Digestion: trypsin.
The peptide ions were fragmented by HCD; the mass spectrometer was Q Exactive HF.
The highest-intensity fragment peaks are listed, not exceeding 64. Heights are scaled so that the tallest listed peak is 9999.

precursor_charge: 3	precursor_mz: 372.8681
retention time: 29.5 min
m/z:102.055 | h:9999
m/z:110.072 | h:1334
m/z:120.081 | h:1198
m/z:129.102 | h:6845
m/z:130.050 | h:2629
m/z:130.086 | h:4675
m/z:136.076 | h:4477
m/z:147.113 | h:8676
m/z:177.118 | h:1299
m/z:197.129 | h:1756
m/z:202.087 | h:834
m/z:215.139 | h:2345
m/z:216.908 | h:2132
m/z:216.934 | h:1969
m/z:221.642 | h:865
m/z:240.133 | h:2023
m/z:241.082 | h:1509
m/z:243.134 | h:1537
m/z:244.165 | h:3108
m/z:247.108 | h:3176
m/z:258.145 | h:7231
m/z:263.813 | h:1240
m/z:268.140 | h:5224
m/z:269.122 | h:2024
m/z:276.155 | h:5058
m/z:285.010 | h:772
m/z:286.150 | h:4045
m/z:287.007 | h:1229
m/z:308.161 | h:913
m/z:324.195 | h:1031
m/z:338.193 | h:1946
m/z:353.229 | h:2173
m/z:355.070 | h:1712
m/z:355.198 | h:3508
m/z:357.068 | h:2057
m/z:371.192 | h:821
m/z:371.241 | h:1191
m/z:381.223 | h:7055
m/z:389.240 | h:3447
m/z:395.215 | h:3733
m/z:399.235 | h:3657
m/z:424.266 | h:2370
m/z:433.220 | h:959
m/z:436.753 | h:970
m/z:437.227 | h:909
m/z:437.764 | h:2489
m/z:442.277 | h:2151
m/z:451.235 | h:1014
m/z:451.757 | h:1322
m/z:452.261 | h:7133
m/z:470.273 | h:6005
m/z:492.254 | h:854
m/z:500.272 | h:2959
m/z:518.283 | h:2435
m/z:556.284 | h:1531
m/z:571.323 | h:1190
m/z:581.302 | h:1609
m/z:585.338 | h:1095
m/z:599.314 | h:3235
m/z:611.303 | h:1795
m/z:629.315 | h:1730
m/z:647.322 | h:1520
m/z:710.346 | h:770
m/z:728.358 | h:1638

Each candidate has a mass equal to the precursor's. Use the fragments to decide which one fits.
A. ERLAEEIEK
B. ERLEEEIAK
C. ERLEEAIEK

A
Matched b and y ions: 10 for A, 3 for B and 6 for C.

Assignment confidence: near certain
Matched peaks: 102.06 = a1 | 129.10 = y1-H2O | 130.09 = y1-NH3 | 147.11 = y1 | 215.14 = internal-EI-CO | 243.13 = internal-EI | 258.15 = y2-H2O | 268.14 = b2-H2O | 269.12 = b2-NH3 | 276.16 = y2 | 286.15 = b2 | 371.24 = a3 | 381.22 = b3-H2O | 389.24 = y3 | 399.24 = b3 | 442.28 = a4 | 452.26 = b4-H2O | 470.27 = b4 | 500.27 = y4-H2O | 518.28 = y4 | 571.32 = a5 | 581.30 = b5-H2O | 599.31 = b5 | 629.32 = y5-H2O | 647.32 = y5 | 710.35 = b6-H2O | 728.36 = b6